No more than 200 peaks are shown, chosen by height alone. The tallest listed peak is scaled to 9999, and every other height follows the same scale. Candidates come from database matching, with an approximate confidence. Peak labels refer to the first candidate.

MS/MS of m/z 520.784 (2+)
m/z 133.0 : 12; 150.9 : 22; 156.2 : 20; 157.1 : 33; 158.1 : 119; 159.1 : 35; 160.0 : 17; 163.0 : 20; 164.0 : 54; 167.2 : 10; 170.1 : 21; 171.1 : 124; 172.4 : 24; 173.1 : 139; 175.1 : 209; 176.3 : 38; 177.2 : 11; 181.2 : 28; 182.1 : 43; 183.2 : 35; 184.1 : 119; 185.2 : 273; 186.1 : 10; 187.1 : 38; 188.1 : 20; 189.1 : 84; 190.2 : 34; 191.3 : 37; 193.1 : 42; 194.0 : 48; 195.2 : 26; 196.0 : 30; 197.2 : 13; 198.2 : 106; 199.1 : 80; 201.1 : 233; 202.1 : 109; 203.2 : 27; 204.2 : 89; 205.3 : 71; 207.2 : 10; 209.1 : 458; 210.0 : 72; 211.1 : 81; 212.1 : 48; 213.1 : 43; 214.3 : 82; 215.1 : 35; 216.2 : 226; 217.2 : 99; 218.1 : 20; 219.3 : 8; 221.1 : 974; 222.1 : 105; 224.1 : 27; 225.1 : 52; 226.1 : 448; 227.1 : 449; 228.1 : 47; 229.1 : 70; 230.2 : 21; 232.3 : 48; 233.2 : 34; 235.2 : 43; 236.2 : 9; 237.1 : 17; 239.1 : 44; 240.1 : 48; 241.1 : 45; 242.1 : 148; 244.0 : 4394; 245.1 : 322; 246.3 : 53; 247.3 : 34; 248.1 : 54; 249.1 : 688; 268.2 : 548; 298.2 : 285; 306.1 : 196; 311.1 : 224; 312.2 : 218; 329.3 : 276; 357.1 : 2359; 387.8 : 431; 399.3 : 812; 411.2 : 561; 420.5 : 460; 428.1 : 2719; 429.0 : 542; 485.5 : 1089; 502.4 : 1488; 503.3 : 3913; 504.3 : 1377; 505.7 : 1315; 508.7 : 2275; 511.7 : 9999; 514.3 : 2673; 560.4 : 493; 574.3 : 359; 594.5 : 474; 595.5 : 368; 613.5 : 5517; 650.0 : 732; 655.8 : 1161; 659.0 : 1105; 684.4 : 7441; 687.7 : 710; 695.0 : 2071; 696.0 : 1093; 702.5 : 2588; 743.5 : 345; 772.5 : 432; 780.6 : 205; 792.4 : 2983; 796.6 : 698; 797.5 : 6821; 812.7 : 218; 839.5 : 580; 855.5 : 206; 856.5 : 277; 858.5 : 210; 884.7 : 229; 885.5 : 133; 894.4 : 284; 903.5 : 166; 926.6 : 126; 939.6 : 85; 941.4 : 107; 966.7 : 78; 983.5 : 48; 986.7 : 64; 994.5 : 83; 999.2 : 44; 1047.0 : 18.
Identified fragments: 185.2 [y1]; 298.2 [y2]; 399.3 [y3]; 514.3 [y4]; 613.5 [y5]; 684.4 [y6]; 797.5 [y7]; 244.0 [b2]; 357.1 [b3]; 428.1 [b4]; 743.5 [b7]; 856.5 [b8]; 226.1 [b2-18]; 227.1 [b2-17]; 411.2 [b4-17]; 839.5 [b8-17]; 216.2 [a2]; 329.3 [a3]; 511.7 [p-18^2]; 429.0 [b4 isotope]
Matches: {"DQLAVDTLR[+10.0083]": "99%"}
Elemental formula: C37[13C]6H75N9[15N]4O16; Explained intensity: 56%; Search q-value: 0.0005

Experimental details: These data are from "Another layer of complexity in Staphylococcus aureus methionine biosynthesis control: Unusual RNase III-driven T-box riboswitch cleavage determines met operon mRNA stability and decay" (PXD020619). The specimen is from Staphylococcus aureus subsp. aureus str. Newman. Sample details: strain: Newman; material: cells; medium: chemically defined medium without methionine; treatment: methionine addition after methionine deprivation; dose: 10 mM methionine. Digestion was done with trypsin. Expect fragment mass errors of up to 0.5 m/z.